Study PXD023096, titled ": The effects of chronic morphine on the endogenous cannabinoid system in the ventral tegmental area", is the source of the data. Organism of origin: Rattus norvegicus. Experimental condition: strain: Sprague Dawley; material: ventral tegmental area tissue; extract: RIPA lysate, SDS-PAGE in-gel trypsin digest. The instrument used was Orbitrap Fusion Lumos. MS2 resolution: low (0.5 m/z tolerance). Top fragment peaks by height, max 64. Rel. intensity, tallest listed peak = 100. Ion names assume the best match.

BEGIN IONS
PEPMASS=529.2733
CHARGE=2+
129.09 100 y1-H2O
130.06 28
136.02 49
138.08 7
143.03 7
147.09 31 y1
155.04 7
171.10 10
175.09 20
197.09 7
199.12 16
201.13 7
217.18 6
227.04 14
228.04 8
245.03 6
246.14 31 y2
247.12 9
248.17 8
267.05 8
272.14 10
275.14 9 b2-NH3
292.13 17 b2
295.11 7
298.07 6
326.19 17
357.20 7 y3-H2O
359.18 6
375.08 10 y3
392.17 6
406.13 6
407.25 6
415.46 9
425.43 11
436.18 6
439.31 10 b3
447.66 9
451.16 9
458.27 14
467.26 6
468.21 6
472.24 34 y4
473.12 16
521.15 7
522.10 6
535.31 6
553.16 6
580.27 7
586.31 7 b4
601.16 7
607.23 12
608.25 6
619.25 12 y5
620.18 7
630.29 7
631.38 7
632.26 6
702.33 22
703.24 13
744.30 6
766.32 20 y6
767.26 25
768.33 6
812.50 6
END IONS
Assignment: YKM[Oxidation]FPEVK
Assignment confidence: 99%
Other contenders: none
Mods: oxidation on M3; Formula: C50H76N10O13S; Monoisotopic mass: 1056.5314 Da; Bond coverage: 6 of 7; Protein: Glutamate decarboxylase 2 (Gad2, Q05683); Location: 256-263; Protein's organism: Rattus norvegicus; Stretches of unproven order: Y1-K2